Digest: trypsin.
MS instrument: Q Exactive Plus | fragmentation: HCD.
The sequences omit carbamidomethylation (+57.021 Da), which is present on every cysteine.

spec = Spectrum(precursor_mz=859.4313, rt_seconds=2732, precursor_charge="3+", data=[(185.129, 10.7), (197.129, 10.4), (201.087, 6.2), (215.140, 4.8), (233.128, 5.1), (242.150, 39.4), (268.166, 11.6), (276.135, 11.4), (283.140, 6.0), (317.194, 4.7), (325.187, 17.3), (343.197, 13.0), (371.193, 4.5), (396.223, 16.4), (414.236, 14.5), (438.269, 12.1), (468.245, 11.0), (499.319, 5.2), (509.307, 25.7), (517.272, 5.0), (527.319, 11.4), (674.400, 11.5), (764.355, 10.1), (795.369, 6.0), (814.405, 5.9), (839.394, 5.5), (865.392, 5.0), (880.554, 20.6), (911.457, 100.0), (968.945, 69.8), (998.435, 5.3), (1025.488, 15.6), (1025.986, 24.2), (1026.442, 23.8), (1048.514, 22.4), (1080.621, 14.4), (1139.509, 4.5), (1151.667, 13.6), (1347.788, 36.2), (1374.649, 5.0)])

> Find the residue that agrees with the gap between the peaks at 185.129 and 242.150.
Delta = 57.021; match: glycine (G) (residue mass 57.021).

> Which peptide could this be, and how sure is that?
AIGATILPYSGSAYYHPPAEAEAAR
How sure: secure

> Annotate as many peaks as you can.
y(9) at 911.457; y(18)++ at 968.945; b(3) at 242.150; b(6)-H2O at 509.307; y(19)++ M+1 at 1025.986; y(10) at 1048.514; b(5)-H2O at 396.223; y(19)++ at 1025.488; b(5) at 414.236; internal IGAT at 343.197; b(6) at 527.319; b(2) at 185.129; internal TI-H2O at 197.129; internal AE at 201.087; y(15)++ at 795.369; y(8) at 814.405; y(5) at 517.272; y(12) at 1374.649; internal TI at 215.140; y(3) at 317.194

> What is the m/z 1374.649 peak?
The peak at m/z 1374.649 comes from y(12), that is, the last 12 residues (YYHPPAEAEAAR), charge 1+.

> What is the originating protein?
SGNH hydrolase family protein (CCNA_02235, A0A0H3C9W5), residues 364 to 388.

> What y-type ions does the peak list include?
y3, y5, y8, y9, y10, y12, y15, y18 and y19.

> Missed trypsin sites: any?
No missed cleavages.